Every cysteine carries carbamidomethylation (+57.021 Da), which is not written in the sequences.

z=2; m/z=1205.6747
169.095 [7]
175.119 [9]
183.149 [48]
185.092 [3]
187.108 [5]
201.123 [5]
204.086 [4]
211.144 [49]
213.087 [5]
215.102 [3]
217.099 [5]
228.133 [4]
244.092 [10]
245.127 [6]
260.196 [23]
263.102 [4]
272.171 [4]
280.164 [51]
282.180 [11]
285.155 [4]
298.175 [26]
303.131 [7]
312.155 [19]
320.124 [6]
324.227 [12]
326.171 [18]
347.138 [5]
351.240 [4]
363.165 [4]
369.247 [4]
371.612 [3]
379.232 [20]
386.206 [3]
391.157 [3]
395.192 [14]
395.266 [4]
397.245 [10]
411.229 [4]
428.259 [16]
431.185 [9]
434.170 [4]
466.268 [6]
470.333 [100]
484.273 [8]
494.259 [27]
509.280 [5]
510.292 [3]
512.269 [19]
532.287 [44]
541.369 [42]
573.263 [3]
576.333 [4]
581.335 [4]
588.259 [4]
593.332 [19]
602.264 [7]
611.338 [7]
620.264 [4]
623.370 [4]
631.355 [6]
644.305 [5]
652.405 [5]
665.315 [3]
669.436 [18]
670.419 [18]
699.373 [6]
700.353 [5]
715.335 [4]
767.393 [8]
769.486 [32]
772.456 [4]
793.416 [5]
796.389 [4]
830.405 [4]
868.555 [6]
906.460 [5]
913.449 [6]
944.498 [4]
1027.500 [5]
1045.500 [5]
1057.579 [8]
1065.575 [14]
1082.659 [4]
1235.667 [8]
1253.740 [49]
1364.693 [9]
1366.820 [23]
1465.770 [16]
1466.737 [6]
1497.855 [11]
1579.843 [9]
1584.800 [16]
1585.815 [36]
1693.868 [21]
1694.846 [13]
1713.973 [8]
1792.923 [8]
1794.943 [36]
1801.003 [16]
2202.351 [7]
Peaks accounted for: 260.196 y_2+, 470.333 y_4+, 541.369 y_5+, 670.419 y_6+, 769.486 y_7+, 868.555 y_8+, 1253.740 y_12+, 1366.820 y_13+, 1497.855 y_14+, 215.102 b_2+, 312.155 b_3+, 512.269 b_5+, 611.338 b_6+, 913.449 b_9+, 652.405 y_6-H2O+, 494.259 b_5-H2O+, 593.332 b_6-H2O+, 767.393 b_8-H2O+, 187.108 a_2+, 484.273 a_5+, 280.164 int. PLS-H2O, 282.180 int. APL, 285.155 int. IGN, 298.175 int. PLS, 303.131 int. SSQ, 324.227 int. PLL, 326.171 int. DPL, 347.138 int. SQM, 395.266 int. APLL, 397.245 int. PLSV, 434.170 int. SSQM
Proposed sequence: VDPLSVSSQMIGNTLVVEAPLLK, high, 90%
Error: +6.6 ppm | Intensity explained: 47% | Cleavages seen: 13 of 22 | Organism: Schistosoma mansoni

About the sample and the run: organism=Schistosoma mansoni. Conditions of this sample: material: male head; time: adult, 45 days after mouse infection; sex: male. Protease: trypsin.